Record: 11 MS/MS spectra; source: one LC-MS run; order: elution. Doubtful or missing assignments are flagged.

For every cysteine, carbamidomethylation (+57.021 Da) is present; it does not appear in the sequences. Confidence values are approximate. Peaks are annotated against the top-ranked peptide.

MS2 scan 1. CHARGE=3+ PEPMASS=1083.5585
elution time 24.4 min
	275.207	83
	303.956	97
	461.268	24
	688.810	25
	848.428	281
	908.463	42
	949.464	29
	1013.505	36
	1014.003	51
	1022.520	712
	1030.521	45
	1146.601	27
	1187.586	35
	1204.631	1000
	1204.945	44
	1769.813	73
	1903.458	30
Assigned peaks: none
Top candidate: not identified
Measured neutral mass: 3247.654 Da

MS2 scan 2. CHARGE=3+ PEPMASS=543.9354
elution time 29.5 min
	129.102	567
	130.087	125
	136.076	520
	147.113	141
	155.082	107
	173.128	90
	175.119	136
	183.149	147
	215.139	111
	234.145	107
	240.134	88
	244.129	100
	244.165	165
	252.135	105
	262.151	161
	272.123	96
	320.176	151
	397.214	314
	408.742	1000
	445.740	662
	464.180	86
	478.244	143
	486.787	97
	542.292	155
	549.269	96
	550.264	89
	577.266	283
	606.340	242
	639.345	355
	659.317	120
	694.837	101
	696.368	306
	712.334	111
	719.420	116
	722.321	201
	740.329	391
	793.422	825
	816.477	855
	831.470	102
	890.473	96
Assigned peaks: y1 147.11; y6 542.29; y7 639.35; y7(2+) 320.18; y9 793.42; y9(2+) 397.21; y10 890.47; y10(2+) 445.74; b2 155.08; b3 252.14; y1-18 129.10; y1-17 130.09; b8-18 722.32; Imm-Y 136.08
Top candidate: GPPGPYGNPGPPGPP(+15.99)GAK
P(correct): 0.25
Could also be: GPPGPYGNPPGPGPP(+15.99)GAK, probability 0.05
Measured neutral mass: 1628.784 Da

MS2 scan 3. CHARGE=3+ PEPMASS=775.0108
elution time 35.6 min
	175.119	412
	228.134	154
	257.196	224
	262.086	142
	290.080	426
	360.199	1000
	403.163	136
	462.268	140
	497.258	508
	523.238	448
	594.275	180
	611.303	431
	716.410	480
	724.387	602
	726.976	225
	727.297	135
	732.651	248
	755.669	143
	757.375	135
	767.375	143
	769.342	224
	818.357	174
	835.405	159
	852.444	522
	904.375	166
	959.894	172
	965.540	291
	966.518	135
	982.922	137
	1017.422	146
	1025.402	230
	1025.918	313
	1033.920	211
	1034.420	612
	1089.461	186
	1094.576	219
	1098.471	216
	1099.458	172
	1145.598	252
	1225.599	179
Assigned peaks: y1 175.12; y3 360.20; y4 497.26; y5 611.30; y6 724.39; y7 852.44; y8 965.54; y9 1094.58; y10 1225.60; y17(2+) 1033.92; b2 257.20; y5-17 594.28; y7-17 835.41; y16-17(2+) 959.89; y17-17(2+) 1025.40; y18-17(2+) 1089.46; b12-18(2+) 727.30; prec-17(3+) 769.34; internal LN 228.13
Top candidate: KKMEGDLNEMEIQLNHANR plus an iron(III) ion in place of three protons (+52.911 Da), site not determined
P(correct): 0.90
Measured neutral mass: 2322.011 Da

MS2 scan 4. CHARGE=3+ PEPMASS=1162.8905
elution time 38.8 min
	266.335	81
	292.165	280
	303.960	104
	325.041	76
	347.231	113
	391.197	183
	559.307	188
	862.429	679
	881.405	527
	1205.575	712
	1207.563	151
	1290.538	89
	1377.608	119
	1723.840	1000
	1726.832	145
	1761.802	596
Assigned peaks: none
Top candidate: unassigned
Measured neutral mass: 3485.650 Da

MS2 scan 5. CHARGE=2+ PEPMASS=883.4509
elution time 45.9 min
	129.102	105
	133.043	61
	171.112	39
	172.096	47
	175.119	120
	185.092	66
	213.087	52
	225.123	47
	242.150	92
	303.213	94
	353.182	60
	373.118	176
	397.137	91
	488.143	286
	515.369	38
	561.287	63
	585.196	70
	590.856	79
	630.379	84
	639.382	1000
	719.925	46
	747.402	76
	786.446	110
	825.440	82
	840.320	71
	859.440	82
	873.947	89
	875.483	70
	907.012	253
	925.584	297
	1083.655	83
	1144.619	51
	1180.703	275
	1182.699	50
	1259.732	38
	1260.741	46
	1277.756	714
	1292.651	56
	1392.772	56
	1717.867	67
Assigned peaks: y1 175.12; y2 303.21; y4 515.37; y8 925.58; y10 1083.66; y11 1180.70; y11(2+) 590.86; y12 1277.76; y12(2+) 639.38; y13 1392.77; y15(2+) 825.44; b2 213.09; b3 373.12; b4 488.14; b5 585.20; b8 840.32; y12-18 1259.73; y12-17 1260.74; y12-18(2+) 630.38; a2 185.09; prec-18(2+) 873.95; internal PPGT 353.18; Imm-C(cam) 133.04
Top candidate: DPCDPPGTPEAIIVKR via the M+1 peak
P(correct): 0.99
Formula: C76H125N21O25S
Bonds covered: 10 of 15
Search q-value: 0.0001
Organism: Mus musculus
Measured neutral mass: 1764.887 Da (M+1 peak)

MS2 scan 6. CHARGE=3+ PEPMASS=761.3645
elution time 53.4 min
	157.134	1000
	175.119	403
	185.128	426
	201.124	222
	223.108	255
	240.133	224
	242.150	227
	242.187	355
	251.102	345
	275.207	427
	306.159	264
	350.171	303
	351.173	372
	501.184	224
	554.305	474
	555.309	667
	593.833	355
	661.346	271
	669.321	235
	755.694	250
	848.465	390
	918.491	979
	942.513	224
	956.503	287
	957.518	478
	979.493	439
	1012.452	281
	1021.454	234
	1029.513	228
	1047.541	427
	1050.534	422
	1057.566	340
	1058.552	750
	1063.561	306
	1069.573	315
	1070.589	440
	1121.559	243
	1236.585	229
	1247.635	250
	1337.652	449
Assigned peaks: y2 275.21; y5 661.35; y8 918.49; y9 1047.54; b2 242.19; y9-18 1029.51; y17-17(2+) 1012.45; prec-17(3+) 755.69
Top candidate: IKLEQQVDDLEGSLEQEKK plus an iron(III) ion in place of three protons (+52.911 Da), site not determined
P(correct): 0.40
Measured neutral mass: 2281.072 Da

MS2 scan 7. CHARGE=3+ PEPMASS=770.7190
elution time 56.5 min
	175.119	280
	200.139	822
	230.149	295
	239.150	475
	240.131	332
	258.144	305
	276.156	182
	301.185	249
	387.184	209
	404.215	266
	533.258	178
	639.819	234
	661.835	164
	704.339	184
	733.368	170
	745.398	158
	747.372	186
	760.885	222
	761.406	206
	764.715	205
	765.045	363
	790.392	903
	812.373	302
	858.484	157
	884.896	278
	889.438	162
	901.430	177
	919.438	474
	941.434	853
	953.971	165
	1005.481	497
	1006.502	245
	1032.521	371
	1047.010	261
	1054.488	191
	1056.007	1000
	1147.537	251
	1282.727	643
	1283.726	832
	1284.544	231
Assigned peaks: none
Top candidate: no confident match
Measured neutral mass: 2309.135 Da

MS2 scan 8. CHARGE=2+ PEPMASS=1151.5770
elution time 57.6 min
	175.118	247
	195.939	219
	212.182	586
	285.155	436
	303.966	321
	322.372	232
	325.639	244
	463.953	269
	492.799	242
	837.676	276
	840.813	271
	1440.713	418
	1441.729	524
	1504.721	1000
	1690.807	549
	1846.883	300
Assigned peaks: y1 175.12; y13 1504.72; y15 1690.81; y17 1846.88; b3 285.16
Top candidate: AVNVAGVGEPGEVTDVIEM(+15.99)KDR via the M+1 peak
P(correct): 0.30
Could also be: AVNVAGVGEP(+15.99)GEVTDVIEMKDR via the M+1 peak, probability 0.30
Measured neutral mass: 2301.139 Da (M+1 peak)

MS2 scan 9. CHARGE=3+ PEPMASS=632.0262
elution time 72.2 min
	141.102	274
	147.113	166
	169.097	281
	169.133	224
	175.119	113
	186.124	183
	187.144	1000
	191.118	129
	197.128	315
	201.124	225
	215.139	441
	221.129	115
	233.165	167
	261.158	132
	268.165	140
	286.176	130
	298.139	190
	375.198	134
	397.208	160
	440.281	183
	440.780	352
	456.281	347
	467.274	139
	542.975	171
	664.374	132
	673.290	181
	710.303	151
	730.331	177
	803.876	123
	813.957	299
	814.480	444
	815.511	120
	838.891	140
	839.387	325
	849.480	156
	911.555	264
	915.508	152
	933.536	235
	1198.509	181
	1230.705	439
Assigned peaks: none
Top candidate: no confident match
Measured neutral mass: 1893.057 Da

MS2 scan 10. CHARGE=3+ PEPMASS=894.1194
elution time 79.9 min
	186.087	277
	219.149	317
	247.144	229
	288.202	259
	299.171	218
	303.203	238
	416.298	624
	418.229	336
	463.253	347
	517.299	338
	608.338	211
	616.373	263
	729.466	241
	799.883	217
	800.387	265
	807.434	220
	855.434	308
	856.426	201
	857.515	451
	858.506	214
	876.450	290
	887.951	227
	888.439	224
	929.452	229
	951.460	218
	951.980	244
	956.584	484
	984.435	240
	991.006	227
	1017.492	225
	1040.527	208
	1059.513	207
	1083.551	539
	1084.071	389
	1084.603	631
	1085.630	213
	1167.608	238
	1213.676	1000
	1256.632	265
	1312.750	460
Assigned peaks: none
Top candidate: no peptide assigned
Measured neutral mass: 2679.336 Da

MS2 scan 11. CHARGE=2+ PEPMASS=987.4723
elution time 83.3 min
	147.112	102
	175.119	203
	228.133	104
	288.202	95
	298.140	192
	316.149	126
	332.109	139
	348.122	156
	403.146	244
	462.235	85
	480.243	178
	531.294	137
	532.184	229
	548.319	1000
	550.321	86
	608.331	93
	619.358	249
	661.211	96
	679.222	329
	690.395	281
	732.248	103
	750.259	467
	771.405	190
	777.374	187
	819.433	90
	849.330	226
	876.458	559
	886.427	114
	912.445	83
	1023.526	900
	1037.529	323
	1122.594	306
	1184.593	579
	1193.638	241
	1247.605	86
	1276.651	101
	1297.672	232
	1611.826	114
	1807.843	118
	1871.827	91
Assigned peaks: y1 175.12; y2 288.20; y4 548.32; y5 619.36; y6 690.40; y7 819.43; y8 876.46; y9 1023.53; y4-17 531.29; internal AEM(+15.99) 348.12; internal SDAE 403.15
Top candidate: SAGSDAEM(+15.99)AIFGEAAPYLR via the M+2 peak
P(correct): 0.90
Formula: C85H130N22O30S
Bonds covered: 8 of 18
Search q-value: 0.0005
Organism: Mus musculus
Measured neutral mass: 1972.930 Da (M+2 peak)

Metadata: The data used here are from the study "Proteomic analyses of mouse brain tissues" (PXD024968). The material is from Mus musculus. Enzyme used for proteolysis: trypsin. Acquisition details: instrument Q Exactive HF, fragmentation HCD.